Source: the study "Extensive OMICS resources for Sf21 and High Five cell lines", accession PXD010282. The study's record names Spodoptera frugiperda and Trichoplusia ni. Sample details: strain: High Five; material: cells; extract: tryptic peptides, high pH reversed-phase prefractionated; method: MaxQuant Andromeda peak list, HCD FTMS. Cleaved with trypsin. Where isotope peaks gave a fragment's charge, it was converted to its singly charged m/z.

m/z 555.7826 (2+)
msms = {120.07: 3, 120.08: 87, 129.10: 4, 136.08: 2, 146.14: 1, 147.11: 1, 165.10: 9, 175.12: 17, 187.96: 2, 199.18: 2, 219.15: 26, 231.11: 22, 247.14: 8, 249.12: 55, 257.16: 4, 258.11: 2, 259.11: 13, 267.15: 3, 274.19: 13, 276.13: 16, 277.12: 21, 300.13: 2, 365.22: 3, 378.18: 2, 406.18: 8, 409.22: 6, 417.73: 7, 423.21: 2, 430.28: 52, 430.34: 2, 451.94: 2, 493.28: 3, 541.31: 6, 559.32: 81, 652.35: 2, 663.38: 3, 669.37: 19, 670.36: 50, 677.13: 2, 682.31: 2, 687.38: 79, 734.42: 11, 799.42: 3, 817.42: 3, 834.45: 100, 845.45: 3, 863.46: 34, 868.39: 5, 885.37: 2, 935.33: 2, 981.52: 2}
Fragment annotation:
m/z 120.08: F immonium
m/z 175.12: y1
m/z 249.12: a2
m/z 257.16: y2-17
m/z 258.11: internal QE
m/z 259.11: b2-18
m/z 274.19: y2
m/z 276.13: internal FQ
m/z 277.12: b2
m/z 406.18: b3-18
m/z 409.22: y7-17^2
m/z 417.73: y7^2
m/z 423.21: internal FFQ
m/z 430.28: y4
m/z 541.31: y5-18
m/z 559.32: y5
m/z 669.37: y6-18
m/z 670.36: y6-17
m/z 687.38: y6
m/z 817.42: y7-17
m/z 834.45: y7
m/z 981.52: y8
Proposed peptide: EFFQEGVVR
Probability: 99%
PTMs: none
Chemical formula: C51H75N13O15
Calculated mass: 1109.5506 Da
Precursor mass error: +0.1 ppm
Backbone bonds with an ion: 7 of 8
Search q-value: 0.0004
Order not fixed by the main ion series: G6-V7